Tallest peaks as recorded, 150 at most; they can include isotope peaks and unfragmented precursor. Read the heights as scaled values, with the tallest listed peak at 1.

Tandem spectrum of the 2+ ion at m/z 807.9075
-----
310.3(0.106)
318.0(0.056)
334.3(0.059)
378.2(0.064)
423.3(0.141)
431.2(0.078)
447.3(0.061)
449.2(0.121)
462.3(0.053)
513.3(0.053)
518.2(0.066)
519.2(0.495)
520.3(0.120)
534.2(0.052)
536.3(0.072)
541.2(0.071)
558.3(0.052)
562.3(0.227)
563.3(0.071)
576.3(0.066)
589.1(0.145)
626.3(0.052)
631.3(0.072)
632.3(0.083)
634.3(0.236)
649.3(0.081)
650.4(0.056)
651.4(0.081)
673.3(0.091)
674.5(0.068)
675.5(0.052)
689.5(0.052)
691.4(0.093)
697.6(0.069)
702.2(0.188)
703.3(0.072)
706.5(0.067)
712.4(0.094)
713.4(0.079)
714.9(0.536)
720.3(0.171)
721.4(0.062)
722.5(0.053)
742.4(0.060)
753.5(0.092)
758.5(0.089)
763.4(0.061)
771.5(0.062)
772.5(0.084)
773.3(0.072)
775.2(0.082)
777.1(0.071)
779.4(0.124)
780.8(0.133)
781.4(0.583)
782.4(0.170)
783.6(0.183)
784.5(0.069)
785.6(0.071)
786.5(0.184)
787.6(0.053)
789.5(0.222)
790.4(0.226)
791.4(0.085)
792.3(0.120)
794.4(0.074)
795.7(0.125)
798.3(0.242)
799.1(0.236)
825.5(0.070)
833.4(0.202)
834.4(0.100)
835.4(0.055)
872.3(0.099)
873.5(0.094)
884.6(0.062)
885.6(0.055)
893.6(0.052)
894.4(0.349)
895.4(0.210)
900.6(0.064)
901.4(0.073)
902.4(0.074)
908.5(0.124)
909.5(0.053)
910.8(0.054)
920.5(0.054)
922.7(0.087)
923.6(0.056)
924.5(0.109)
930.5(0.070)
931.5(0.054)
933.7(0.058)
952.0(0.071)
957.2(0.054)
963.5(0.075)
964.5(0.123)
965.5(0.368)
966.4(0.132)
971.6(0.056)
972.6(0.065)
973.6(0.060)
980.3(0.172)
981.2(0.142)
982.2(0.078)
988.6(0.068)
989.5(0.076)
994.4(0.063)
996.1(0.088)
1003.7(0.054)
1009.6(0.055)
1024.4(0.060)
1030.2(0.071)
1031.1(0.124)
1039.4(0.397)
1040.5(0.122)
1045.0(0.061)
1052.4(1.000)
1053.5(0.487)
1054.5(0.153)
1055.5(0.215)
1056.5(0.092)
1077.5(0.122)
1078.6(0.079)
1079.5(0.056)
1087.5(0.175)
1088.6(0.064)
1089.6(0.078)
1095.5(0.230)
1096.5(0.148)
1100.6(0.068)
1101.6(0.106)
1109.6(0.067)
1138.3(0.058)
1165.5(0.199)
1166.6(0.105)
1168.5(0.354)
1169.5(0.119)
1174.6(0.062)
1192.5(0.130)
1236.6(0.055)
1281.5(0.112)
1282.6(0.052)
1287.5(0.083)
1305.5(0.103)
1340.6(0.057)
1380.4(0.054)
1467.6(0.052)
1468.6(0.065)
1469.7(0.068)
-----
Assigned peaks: 714.9 y11²⁺, 519.2 y4-NH3, 1039.4 y8, 1168.5 y9, 634.3 y5-NH3, 786.5 b7-H2O, 423.3 y3, 1192.5 b10, 964.5 b8, 1040.5 y8 isotope, 520.3 y4-NH3 isotope, 1169.5 y9 isotope, 1281.5 y10, 924.5 y7, 310.3 y2, 1305.5 b11, 691.4 b6, 673.3 b6-H2O, 651.4 y5, 794.4 y6-NH3, 536.3 y4, 1469.7 b12 isotope, 576.3 b5, 1468.6 b12, 1174.6 b10-H2O, 447.3 b4, 334.3 b3, 787.6 b7-H2O isotope, 558.3 b5-H2O, 1282.6 y10 isotope
Proposed sequence: SVFLEDIC(+57.02)DIIYK - high
Modified residues: carbamidomethylation on C8
Chemical formula: C74H115N15O23S
Theoretical neutral mass: 1613.8011 Da
Precursor mass error: -0.4 ppm
Explained intensity: 24%
Bond coverage: 10 of 12
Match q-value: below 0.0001

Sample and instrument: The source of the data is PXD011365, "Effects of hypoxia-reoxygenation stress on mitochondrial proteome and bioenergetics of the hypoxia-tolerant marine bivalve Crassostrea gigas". The sample material stems from Magallana gigas. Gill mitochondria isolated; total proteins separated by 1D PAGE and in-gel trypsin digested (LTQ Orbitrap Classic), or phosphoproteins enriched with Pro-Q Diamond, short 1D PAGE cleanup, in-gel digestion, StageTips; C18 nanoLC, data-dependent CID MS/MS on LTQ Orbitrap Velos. Sample details: material: gill mitochondria; extract: phosphoprotein-enriched mitochondrial proteins. Proteolysis was carried out with trypsin. Fragment m/z values are accurate only to about 0.5.